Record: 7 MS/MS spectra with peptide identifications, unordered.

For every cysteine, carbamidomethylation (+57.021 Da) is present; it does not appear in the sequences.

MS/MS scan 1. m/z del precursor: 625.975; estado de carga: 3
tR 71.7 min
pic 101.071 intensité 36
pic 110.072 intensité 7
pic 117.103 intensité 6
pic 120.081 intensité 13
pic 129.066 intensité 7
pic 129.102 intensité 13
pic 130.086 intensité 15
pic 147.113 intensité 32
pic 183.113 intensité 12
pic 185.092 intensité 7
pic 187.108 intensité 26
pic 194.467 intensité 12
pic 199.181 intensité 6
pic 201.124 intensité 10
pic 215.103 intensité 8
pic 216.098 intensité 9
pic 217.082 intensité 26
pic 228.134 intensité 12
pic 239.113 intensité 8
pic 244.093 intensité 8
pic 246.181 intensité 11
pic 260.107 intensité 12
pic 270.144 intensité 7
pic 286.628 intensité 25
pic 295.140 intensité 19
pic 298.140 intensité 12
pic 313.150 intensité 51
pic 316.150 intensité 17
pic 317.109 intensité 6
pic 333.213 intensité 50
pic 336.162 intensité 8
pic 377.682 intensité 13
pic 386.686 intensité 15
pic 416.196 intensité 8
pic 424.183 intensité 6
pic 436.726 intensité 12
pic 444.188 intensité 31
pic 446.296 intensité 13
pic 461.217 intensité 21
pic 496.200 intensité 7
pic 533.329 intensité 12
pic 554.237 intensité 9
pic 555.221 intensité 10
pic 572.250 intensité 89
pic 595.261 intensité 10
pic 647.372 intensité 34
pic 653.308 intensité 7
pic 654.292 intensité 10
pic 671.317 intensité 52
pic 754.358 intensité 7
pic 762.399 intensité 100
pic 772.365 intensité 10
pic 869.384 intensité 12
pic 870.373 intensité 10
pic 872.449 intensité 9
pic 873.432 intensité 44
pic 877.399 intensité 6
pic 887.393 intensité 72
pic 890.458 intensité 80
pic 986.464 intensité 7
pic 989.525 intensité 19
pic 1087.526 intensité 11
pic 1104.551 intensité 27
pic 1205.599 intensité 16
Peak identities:
101.071	Imm-Q
129.102	y1-H2O
130.086	y1-NH3
147.113	y1
183.113	VT-H2O internal
185.092	b2
187.108	SV internal
201.124	VT internal
215.103	DV internal
216.098	SQ internal
217.082	TD internal
228.134	QV internal
244.093	QD internal
246.181	y2
260.107	QM internal
295.140	b3-H2O
298.140	VTD-H2O internal
313.150	b3
316.150	VTD internal
317.109	DNS internal
333.213	y3
416.196	a4
436.726	y8-H2O^2
444.188	b4
446.296	y4
533.329	y5
554.237	b5-H2O
555.221	b5-NH3
572.250	b5
647.372	y6
653.308	b6-H2O
654.292	b6-NH3
671.317	b6
754.358	b7-H2O
762.399	y7
772.365	b7
869.384	b8-H2O
870.373	b8-NH3
872.449	y8-H2O
873.432	y8-NH3
887.393	b8
890.458	y8
986.464	b9
989.525	y9
1087.526	y10-NH3
1104.551	y10
1205.599	y11
Putative peptide: PSQMQVTDVQDNSISVK, probability 0.99
Mods: none
Formula: C77H130N22O30S
Neutral mass: 1874.903 Da

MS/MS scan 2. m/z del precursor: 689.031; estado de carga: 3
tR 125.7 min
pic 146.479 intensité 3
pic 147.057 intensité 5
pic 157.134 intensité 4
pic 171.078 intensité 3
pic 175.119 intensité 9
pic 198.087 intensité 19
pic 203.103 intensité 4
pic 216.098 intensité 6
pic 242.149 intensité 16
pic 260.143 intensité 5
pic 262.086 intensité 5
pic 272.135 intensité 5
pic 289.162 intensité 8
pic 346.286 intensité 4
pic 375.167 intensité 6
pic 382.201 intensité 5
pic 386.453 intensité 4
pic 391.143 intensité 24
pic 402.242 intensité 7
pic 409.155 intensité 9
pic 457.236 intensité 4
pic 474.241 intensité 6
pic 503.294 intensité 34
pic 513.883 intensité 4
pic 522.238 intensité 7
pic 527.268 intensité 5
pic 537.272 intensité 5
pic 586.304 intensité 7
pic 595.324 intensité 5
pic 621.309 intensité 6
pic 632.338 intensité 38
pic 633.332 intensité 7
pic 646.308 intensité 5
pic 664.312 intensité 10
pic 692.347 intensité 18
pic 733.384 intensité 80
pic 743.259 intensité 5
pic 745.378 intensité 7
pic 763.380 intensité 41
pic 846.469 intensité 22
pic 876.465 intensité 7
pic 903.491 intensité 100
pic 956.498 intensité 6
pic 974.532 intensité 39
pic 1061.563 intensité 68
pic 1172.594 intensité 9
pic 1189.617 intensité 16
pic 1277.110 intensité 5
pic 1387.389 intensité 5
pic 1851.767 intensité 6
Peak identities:
175.119	y1
198.087	QS-H2O internal
216.098	QS internal
242.149	IQ internal
272.135	y2-NH3
289.162	y2
391.143	b3-H2O
402.242	y3
409.155	b3
503.294	y4
522.238	b4
586.304	y11-H2O^2
621.309	b5
632.338	y5
692.347	b6
733.384	y6
745.378	b7-H2O
763.380	b7
846.469	y7
876.465	b8
903.491	y8
974.532	y9
1061.563	y10
1172.594	y11-NH3
1189.617	y11
Putative peptide: [Carbamyl]-FSMLVAAIQSAGLTETLNR, probability 0.99
Mods: carbamylation on the N-terminus
Formula: C89H149N25O29S
Neutral mass: 2064.071 Da

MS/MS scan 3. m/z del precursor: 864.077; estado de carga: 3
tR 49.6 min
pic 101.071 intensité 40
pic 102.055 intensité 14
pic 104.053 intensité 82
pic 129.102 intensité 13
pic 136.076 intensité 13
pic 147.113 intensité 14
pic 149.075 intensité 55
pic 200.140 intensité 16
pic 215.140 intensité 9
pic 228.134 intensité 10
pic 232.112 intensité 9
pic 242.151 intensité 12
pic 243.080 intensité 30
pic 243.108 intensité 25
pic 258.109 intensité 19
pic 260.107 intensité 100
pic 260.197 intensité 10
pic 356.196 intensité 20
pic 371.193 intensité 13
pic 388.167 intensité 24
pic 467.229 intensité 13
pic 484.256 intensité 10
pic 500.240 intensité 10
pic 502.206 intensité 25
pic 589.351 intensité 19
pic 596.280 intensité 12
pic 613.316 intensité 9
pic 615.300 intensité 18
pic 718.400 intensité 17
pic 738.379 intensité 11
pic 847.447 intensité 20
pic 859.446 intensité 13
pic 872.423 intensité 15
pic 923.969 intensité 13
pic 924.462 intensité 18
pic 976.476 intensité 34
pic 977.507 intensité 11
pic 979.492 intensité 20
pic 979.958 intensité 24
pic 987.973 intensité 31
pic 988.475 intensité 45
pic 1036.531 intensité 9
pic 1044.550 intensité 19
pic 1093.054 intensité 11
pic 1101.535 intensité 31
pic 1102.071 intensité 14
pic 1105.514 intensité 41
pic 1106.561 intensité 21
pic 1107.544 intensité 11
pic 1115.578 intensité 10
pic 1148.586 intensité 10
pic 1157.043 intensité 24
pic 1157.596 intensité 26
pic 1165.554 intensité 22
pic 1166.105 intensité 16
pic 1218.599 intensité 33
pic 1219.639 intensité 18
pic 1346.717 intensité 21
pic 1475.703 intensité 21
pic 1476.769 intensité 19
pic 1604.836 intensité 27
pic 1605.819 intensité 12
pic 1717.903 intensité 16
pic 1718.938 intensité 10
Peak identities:
101.071	Imm-Q
102.055	Imm-E
104.053	Imm-M
129.102	y1-H2O
147.113	y1
200.140	NI-CO internal
228.134	NI internal
232.112	a2
242.151	IQ internal
243.080	b2-NH3
243.108	QN internal
258.109	QE internal
260.107	b2
356.196	QNI internal
371.193	IQE internal
388.167	b3
484.256	QQNI internal
500.240	QELE internal
502.206	b4
589.351	y5
615.300	b5
976.476	y8
987.973	y16^2
988.475	y16^2 M+1
1101.535	y18^2
1105.514	y9
1157.043	y19-NH3^2
1165.554	y19^2
1218.599	y10
1475.703	y12
Putative peptide: MQQNIQELEEQLEEEESARQK with an M+1 precursor, probability 0.90
Mods: none
Formula: C105H173N31O43S
Neutral mass: 2589.209 Da (M+1 peak)

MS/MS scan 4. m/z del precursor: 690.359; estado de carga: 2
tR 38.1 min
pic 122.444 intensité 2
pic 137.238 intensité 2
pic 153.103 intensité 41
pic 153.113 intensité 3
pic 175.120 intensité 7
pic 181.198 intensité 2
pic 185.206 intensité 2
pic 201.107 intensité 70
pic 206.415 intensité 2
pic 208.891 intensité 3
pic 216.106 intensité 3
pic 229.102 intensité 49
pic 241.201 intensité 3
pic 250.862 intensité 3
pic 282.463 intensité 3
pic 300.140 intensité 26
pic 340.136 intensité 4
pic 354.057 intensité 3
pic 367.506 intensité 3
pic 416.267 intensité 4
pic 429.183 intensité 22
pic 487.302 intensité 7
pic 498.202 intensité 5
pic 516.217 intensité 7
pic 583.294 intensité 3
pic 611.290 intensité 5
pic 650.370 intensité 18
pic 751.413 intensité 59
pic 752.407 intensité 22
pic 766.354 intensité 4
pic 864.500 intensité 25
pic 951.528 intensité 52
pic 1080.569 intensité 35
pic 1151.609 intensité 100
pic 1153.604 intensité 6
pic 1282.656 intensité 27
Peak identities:
175.120	y1
201.107	a2
229.102	b2
300.140	b3
416.267	y4
429.183	b4
487.302	y5
498.202	b5-H2O
516.217	b5
611.290	b6-H2O
650.370	y6
751.413	y7
864.500	y8
951.528	y9
1080.569	y10
1151.609	y11
1282.656	y12
Putative peptide: PMAESITYAAVAR, probability 0.99
Mods: none
Formula: C60H98N16O19S
Neutral mass: 1378.703 Da

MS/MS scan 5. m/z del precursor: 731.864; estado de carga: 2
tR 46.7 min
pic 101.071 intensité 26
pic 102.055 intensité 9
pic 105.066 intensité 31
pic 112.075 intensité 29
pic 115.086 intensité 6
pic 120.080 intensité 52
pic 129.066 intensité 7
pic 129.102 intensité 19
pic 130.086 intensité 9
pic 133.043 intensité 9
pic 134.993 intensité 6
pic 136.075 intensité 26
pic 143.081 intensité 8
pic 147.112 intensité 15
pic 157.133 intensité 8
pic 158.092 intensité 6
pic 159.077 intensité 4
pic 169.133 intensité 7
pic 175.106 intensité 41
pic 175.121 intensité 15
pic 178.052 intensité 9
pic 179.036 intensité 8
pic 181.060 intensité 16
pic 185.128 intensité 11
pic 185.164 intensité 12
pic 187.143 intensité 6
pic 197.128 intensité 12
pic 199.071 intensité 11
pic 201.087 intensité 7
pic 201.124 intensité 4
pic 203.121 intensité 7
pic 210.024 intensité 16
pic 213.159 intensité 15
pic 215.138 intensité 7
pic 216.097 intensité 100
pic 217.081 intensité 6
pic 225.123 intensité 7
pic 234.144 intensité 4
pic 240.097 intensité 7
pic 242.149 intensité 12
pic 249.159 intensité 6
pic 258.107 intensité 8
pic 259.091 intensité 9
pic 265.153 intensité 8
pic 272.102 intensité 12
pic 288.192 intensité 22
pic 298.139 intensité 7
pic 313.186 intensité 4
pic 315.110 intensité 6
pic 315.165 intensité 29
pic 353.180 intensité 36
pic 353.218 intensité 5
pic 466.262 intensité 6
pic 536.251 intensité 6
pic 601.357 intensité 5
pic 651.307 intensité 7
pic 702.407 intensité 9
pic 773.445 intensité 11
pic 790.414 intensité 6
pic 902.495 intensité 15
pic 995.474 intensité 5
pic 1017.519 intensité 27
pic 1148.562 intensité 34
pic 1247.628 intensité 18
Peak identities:
101.071	Imm-Q
102.055	Imm-E
158.092	y1-NH3
175.121	y1
199.071	b2-NH3
216.097	b2
298.139	b3-NH3
315.165	b3
601.357	y5
702.407	y6
773.445	y7
902.495	y8
1017.519	y9
1148.562	y10
1247.628	y11
Putative peptide: SQVMDEATALQ[Deamidated]LR, probability 0.99
Mods: deamidation on Q11
Formula: C60H103N17O23S
Neutral mass: 1461.713 Da

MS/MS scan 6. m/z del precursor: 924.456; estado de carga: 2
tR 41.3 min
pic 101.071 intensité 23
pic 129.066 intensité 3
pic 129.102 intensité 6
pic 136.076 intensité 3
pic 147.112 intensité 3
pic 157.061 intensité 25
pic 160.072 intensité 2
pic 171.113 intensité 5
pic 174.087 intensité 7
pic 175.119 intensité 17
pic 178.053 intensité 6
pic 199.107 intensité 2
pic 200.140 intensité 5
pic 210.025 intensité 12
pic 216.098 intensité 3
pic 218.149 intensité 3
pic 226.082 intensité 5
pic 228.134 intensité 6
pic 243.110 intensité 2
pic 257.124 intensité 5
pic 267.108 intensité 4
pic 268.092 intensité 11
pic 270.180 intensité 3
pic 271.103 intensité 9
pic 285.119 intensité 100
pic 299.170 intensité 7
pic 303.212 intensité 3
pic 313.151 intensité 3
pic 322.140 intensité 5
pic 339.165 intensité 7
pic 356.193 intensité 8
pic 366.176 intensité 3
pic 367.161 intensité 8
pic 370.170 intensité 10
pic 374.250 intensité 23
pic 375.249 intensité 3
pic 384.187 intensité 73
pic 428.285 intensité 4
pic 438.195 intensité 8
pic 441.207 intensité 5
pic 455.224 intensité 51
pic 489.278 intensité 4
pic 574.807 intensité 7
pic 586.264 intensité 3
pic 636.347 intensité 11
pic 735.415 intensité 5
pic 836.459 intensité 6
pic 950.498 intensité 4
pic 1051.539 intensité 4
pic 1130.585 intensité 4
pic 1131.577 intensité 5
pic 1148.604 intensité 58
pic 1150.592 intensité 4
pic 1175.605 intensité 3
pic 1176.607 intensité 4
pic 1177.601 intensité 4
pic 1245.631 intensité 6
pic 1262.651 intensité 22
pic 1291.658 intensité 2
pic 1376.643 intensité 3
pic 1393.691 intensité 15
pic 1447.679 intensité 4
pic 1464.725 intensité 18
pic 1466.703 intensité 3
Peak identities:
101.071	Imm-Q
129.066	a1
157.061	b1
171.113	VA internal
175.119	y1
199.107	PT internal
200.140	AK internal
216.098	TN internal
228.134	QV internal
257.124	a2
267.108	b2-H2O
268.092	b2-NH3
285.119	b2
299.170	QVA internal
303.212	y2
313.151	NPT internal
356.193	a3
366.176	b3-H2O
367.161	b3-NH3
374.250	y3
384.187	b3
438.195	b4-NH3
455.224	b4
489.278	y4
574.807	y10^2
586.264	b5
636.347	y5
735.415	y6
836.459	y7
950.498	y8
1130.585	y10-H2O
1131.577	y10-NH3
1148.604	y10
1245.631	y11-NH3
1262.651	y11
1393.691	y12
1464.725	y13
Putative peptide: [Acetyl]-NQVAMNPTNTVFDAKR, probability 0.99
Mods: acetylation on the N-terminus
Formula: C78H126N24O26S
Neutral mass: 1846.897 Da

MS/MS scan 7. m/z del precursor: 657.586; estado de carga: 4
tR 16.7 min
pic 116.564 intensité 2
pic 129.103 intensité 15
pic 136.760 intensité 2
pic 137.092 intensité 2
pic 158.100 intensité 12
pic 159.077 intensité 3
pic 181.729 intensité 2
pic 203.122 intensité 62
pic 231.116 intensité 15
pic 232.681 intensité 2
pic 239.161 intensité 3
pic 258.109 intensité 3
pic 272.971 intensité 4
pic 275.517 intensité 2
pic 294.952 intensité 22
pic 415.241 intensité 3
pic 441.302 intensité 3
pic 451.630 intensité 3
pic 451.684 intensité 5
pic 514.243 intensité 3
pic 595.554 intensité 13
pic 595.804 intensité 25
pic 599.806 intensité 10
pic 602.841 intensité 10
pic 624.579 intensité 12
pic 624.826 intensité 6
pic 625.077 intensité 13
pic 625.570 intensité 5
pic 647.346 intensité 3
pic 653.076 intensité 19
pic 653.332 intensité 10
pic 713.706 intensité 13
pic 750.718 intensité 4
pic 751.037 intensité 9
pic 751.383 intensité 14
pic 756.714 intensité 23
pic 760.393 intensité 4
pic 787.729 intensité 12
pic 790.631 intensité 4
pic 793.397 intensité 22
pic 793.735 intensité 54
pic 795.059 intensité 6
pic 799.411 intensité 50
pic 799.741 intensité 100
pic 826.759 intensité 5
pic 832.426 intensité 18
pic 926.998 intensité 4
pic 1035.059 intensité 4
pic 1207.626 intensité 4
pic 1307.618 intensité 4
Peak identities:
129.103	y1-H2O
203.122	a2
231.116	b2
599.806	y20^4
602.841	y10^2
653.076	parent-NH3^4
653.332	parent-NH3^4 M+1
713.706	y18^3
751.383	y13-H2O^2
756.714	y19^3
760.393	y13^2
799.411	y20^3
799.741	y20^3 M+1
832.426	y21^3
1307.618	b11
Putative peptide: MVQEAEKYKAEDEKQRDKVSSK with an M+1 precursor, probability 0.90
Mods: none
Formula: C110H184N32O40S
Neutral mass: 2626.315 Da (M+1 peak)

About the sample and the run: Species: Homo sapiens. Enzyme: trypsin. Fragmentation type: HCD.